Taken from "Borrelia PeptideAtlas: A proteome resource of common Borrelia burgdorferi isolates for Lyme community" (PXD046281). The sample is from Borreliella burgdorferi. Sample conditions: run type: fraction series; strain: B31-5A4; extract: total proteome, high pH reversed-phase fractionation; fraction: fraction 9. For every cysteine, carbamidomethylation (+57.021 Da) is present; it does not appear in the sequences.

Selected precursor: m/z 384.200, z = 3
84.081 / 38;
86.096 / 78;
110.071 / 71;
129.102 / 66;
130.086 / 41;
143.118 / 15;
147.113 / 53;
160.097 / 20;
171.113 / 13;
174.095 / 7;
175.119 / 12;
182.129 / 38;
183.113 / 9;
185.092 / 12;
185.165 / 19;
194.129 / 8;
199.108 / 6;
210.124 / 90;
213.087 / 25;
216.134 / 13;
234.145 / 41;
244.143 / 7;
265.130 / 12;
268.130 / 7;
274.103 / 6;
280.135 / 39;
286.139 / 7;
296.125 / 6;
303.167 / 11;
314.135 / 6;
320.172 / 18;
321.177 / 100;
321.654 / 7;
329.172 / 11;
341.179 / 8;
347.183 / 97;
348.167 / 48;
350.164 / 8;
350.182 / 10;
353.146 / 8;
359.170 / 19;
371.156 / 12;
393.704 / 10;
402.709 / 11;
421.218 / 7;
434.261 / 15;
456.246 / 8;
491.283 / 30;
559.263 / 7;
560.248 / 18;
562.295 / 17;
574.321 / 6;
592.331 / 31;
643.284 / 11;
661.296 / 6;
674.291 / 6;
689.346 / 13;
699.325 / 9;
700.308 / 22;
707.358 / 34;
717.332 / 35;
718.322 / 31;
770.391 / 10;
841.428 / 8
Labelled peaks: none made
Peptide matches: unknown